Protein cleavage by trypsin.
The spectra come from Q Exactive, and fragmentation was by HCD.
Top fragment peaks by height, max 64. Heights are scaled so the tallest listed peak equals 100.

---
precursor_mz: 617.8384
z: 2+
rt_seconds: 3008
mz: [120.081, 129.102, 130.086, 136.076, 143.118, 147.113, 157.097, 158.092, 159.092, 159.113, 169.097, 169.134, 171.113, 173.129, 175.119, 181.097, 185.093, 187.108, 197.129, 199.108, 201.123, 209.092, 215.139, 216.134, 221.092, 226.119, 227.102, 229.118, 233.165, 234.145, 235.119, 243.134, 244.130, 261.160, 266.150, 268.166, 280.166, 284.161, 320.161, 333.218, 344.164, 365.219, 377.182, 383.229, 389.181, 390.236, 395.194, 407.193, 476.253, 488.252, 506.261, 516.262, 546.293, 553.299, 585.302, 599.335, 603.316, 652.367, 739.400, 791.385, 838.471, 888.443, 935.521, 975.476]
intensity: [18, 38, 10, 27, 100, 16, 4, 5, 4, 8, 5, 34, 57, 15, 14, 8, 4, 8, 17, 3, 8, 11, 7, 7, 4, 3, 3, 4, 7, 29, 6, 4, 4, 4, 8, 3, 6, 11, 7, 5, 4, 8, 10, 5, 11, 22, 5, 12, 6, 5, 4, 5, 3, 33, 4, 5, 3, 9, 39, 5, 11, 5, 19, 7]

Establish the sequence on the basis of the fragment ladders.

Converting the precursor at m/z 617.8384 (2+) to neutral mass gives 1233.662 Da.

y fragments, read from the C-terminus, starting with one water and one proton (19.018):
y1 147.113: +128.095 = K
y2 234.145: +87.032 = S
y3 333.218: +99.073 = V
y4 390.236: +57.018 = G
y5 553.299: +163.063 = Y
y6 652.367: +99.068 = V
y7 739.400: +87.033 = S
y8 838.471: +99.071 = V
y9 935.521: +97.050 = P
The gap from the last y ion to the whole peptide (MH+) is 299.15, which corresponds to a gap that may be L/I + W (this step gives no order)

So far the sequence reads [gap 299.15]PVSVYGVSK, with masses in place of the unread parts.

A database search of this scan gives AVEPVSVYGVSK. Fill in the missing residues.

AVE accounts for the 299.15 gap (calc. 299.148).
Whole peptide: calculated 1233.661 Da, measured 1233.662.

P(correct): 99%
Annotation: 129.10 y1-H2O, 130.09 y1-NH3, 136.08 Y immonium, 143.12 a2, 147.11 y1, 157.10 int GV, 159.11 int VS-CO, 169.10 int VS-H2O, 169.13 int PV-CO, 171.11 b2, 187.11 int VS, 197.13 int PV, 199.11 int EP-CO, 201.12 int VE-CO, 209.09 int EP-H2O, 216.13 y2-H2O, 221.09 int YG, 226.12 int GVS-H2O, 227.10 int EP, 229.12 int VE, 234.15 y2, 244.13 int GVS, 266.15 int PVS-H2O, 284.16 int PVS, 320.16 int VYG, 333.22 y3, 383.23 int PVSV, 390.24 y4, 407.19 int SVYG, 553.30 y5, 603.32 int PVSVYG, 652.37 y6, 739.40 y7, 838.47 y8, 935.52 y9
Probable second peptide in the scan: IFSPSSAEIER (2+, m/z 618.32): 175.12 y1, 261.16 b2, 546.29 y4, 791.39 y7, 888.44 y8, 975.48 y9